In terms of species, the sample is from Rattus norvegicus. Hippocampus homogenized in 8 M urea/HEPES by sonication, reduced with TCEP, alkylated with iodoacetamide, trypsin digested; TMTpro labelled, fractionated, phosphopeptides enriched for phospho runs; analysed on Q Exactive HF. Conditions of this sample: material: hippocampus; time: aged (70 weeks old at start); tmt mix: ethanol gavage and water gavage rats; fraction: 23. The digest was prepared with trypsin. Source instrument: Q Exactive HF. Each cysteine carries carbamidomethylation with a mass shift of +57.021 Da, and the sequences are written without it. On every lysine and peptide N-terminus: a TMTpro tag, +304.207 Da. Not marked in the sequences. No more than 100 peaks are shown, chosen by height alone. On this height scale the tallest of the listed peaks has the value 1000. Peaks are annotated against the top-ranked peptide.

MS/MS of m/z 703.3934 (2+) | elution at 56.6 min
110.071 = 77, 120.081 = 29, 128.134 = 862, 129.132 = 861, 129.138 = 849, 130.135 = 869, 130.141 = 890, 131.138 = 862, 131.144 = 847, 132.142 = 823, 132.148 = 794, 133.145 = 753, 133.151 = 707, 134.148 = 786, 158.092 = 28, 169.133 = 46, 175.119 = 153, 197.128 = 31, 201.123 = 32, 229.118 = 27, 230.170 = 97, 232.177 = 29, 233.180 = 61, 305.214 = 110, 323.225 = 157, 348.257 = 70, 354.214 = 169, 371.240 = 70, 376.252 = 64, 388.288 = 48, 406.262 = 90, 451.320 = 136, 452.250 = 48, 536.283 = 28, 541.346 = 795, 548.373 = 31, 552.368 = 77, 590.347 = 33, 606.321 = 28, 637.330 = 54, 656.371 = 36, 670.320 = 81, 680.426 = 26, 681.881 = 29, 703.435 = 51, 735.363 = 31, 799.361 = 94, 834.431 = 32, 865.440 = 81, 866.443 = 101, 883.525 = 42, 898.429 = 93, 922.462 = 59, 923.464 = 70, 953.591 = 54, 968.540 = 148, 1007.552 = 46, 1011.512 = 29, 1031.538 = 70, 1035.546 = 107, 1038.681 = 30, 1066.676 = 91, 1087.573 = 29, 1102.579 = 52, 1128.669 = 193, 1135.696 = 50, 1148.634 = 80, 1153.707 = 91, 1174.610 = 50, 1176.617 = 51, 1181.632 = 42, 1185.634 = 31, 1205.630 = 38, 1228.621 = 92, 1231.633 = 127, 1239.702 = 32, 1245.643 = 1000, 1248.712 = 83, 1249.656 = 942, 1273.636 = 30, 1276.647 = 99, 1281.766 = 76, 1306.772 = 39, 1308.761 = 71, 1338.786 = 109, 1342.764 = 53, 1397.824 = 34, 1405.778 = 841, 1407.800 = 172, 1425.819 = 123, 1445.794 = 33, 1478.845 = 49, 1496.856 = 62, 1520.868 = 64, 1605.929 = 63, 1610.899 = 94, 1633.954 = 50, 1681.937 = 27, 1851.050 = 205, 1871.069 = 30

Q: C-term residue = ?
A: R, that is, arginine.

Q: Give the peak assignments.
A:
* 128.134 = reporter ion
* 129.132 = reporter ion
* 129.138 = reporter ion
* 130.135 = reporter ion
* 130.141 = reporter ion
* 131.138 = reporter ion
* 131.144 = reporter ion
* 132.142 = reporter ion
* 132.148 = reporter ion
* 133.145 = reporter ion
* 133.151 = reporter ion
* 134.148 = reporter ion
* 158.092 = y1-NH3
* 175.119 = y1
* 305.214 = cleaved tag
* 348.257 = a1
* 354.214 = y3-NH3
* 371.240 = y3
* 376.252 = b1
* 536.283 = b2
* 541.346 = y5
* 637.330 = b3
* 656.371 = y6
* 865.440 = b5
* 922.462 = b6
* 1007.552 = a7
* 1035.546 = b7
* 1405.778 = prec

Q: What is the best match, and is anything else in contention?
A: ACTIDGLPVR [firm]

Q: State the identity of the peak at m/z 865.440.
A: The annotation at m/z 865.440 is b5, which stands for the first 5 residues (ACTID), charge 1+.